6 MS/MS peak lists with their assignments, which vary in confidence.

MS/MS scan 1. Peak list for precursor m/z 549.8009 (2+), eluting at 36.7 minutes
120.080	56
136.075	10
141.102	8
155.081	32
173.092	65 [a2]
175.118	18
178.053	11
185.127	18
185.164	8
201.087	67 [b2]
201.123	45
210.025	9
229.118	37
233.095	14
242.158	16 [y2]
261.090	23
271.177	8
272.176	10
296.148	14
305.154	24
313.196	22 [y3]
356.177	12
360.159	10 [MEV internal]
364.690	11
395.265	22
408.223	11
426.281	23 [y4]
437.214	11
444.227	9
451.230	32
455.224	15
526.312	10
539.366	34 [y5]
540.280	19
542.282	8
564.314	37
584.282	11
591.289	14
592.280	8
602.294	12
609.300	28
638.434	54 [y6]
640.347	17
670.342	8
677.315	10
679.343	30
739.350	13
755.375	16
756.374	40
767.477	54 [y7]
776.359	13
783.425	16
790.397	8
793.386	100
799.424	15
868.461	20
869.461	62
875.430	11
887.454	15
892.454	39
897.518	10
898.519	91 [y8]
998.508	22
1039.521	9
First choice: AEMEVLLASK(+8) (firm)

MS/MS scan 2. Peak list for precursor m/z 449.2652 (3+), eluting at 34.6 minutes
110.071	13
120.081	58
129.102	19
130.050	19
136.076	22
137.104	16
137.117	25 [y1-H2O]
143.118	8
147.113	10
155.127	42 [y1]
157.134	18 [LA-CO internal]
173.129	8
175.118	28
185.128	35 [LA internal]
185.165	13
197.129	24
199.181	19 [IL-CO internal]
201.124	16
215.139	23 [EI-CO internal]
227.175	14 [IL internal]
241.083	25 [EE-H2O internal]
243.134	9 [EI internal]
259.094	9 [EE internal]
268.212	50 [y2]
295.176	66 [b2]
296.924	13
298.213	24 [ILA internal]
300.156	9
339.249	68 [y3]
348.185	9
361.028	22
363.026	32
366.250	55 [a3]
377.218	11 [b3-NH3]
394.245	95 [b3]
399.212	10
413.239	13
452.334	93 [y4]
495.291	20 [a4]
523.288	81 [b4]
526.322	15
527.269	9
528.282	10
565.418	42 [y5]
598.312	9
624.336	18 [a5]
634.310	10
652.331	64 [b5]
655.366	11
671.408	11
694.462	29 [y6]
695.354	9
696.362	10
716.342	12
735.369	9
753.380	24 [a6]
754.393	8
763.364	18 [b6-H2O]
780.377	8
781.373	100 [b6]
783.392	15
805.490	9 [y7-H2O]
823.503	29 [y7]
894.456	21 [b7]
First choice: R(+10)QVEEEILALK(+8) (firm)

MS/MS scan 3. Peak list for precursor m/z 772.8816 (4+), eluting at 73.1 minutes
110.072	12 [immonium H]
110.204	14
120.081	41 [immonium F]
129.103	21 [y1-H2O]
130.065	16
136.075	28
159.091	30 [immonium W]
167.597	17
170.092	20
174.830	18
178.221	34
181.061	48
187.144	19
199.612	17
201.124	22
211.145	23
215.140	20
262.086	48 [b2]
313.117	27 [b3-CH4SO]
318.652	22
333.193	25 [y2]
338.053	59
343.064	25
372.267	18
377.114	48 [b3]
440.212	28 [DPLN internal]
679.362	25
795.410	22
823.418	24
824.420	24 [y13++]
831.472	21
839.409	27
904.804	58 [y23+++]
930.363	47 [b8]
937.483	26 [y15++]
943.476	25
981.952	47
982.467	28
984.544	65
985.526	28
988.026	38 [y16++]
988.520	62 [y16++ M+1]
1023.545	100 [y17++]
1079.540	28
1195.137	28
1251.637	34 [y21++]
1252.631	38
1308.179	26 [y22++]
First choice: NM(ox)DPLNDNIATLLH(cam)QSSDKFVSELWK (speculative) or NM(ox)DPLNDNIATLLHQSSDK(cam)FVSELWK (speculative)
The doubt is over which residue is modified.

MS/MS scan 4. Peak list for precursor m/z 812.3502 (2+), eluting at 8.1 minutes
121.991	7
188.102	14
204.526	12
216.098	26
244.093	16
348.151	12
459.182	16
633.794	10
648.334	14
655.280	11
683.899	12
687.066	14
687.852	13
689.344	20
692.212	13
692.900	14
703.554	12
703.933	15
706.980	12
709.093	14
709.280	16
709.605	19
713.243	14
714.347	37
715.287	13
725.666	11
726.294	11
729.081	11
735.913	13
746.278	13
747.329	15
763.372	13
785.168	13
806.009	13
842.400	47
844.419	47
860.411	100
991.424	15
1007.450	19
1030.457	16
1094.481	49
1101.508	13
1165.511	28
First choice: not identified

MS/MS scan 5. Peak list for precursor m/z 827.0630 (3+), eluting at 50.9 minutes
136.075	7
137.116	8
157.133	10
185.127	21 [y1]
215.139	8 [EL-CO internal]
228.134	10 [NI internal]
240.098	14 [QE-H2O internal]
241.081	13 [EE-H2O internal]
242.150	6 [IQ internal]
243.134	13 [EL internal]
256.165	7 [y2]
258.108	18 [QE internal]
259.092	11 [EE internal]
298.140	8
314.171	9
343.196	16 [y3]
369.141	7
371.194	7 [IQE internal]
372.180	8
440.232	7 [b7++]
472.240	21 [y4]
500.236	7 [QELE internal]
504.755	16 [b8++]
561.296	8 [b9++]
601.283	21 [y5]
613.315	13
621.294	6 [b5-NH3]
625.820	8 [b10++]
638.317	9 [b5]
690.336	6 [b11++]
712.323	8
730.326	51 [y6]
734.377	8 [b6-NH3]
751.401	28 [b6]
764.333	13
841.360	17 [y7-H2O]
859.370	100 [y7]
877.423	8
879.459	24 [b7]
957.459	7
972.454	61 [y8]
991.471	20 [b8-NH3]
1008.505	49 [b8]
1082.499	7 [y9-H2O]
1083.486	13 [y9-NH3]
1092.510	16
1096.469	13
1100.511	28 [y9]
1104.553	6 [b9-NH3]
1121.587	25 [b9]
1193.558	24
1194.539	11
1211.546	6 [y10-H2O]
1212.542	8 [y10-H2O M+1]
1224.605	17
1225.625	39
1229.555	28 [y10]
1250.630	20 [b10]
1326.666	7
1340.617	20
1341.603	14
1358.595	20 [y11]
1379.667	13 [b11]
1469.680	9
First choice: K(+8)MQQNIQELEEQLEEEESAR(+10) (firm)

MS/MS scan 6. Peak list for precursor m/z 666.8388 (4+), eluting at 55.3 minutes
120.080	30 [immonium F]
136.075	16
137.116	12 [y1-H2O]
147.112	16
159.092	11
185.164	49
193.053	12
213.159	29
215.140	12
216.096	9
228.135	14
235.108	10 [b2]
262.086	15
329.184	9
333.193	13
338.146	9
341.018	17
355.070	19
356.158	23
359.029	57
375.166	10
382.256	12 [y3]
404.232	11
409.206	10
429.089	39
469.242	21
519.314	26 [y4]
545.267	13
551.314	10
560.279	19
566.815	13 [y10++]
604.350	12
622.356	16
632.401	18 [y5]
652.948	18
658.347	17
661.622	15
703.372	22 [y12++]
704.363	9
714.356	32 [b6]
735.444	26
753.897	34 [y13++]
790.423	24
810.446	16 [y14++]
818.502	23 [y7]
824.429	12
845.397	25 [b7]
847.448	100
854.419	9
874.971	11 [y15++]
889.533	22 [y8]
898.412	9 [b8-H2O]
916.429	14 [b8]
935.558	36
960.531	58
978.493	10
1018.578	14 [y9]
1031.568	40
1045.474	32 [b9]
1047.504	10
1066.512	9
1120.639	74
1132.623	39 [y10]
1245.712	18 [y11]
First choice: FSK(+8)VEDMAELTC(cam)LNEASVLHNLK(+8) (firm)

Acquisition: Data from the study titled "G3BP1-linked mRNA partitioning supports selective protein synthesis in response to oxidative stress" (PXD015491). Species of origin: Homo sapiens. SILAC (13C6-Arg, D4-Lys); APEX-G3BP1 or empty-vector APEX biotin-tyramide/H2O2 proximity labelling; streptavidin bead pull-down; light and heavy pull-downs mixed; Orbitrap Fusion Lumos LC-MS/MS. Conditions of this sample: strain: PC-3; material: cells; extract: streptavidin pull-down of APEX-biotinylated proteins; silac mix: light empty-vector APEX control and heavy APEX-G3BP1. Protease for the digest: trypsin. Spectra from Orbitrap Fusion Lumos, fragmentation method HCD.